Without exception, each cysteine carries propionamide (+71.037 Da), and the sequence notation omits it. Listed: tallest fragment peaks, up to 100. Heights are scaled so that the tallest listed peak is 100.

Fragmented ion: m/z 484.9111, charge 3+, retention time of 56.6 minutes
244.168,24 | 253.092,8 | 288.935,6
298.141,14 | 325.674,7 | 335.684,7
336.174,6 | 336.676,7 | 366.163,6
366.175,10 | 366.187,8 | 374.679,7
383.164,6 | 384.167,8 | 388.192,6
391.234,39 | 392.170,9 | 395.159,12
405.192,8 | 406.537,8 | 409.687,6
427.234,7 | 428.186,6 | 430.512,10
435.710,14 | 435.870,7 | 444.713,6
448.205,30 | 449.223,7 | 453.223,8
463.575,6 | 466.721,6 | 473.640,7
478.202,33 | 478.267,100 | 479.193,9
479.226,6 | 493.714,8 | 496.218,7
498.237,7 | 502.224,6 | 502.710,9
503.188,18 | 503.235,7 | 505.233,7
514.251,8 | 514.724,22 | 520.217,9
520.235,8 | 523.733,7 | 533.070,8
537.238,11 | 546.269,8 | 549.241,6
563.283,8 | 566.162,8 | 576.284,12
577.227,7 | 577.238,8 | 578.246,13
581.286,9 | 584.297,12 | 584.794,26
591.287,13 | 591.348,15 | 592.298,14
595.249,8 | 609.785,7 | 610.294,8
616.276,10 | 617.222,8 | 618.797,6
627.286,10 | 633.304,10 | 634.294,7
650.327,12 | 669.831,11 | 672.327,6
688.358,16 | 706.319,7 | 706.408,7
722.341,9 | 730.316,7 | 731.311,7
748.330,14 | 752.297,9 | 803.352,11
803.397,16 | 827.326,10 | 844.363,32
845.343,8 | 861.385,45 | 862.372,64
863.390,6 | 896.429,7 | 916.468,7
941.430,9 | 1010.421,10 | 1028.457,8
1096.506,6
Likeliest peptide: NGIHDLDN[Ammonia-loss]ISFPK (55%); N[Ammonia-loss]GIHDLDNISFPK (5%)
The fragments leave the site open.
Ion assignments (first sequence): y2 at 244.168, int(N[Ammonia-loss]IS) at 298.141, y6-H2O++ at 335.684, y6-NH3++ at 336.174, int(IHD) at 366.175, y3 at 391.234, b4-NH3 at 405.192, y4 at 478.267, precursor-NH3+++ at 479.226, b5-NH3 at 520.217, b5 at 537.238, y10++ at 584.794, y5 at 591.348, b6-NH3 at 633.304, b6 at 650.327, y12++ at 669.831, y6 at 688.358, b7-NH3 at 748.330, y7 at 803.397, b8-H2O at 844.363, b8-NH3 at 845.343, b8 at 862.372, y8 at 916.468

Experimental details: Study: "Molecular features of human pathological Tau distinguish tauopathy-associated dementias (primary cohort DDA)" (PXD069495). The biological source of the sample is Homo sapiens. The peptides result from digestion with trypsin. Instrument: timsTOF Pro.